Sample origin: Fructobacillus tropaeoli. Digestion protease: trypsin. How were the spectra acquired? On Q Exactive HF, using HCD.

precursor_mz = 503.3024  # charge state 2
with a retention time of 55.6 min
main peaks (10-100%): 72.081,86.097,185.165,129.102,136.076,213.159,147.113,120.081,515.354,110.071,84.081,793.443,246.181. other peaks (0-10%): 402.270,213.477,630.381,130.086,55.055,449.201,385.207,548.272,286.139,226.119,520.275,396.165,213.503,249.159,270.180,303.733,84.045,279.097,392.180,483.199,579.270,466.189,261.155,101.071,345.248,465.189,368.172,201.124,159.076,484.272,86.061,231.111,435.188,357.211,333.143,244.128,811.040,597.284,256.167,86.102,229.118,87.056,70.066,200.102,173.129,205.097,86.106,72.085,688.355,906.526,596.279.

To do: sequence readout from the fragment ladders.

The neutral mass calculated from the precursor m/z 503.3024 and charge 2+ is 1004.590 Da.

Start at 19.018 (water plus a proton) and follow the y series from the C-terminus:
y1 147.113: +128.095 = K
y2 246.181: +99.068 = V
y3 345.248: +99.067 = V
y4 402.270: +57.022 = G
y5 515.354: +113.084 = L/I
y6 630.381: +115.027 = D
y7 793.443: +163.062 = Y
y8 906.526: +113.083 = L/I
Whole peptide (MH+) minus the last y ion: 99.07 = V

The matched sequence, VLYDLGVVK, has a theoretical mass of 1004.591 Da. These steps cannot tell L from I.

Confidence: high
Assignments: 147.113 y1+; 246.181 y2+; 345.248 y3+; 402.270 y4+; 515.354 y5+; 630.381 y6+; 793.443 y7+; 906.526 y8+; 213.159 b2+; 129.102 y1-H2O+; 130.086 y1-NH3+; 185.165 a2+; 201.124 int(DL-CO); 229.118 int(DL); 256.167 int(GVV); 270.180 int(LGV); 279.097 int(YD); 286.139 int(DLG); 385.207 int(DLGV); 392.180 int(LYD); 449.201 int(YDLG); 72.081 immonium V; 84.081 immonium K-NH3; 86.097 immonium L/I; 136.076 immonium Y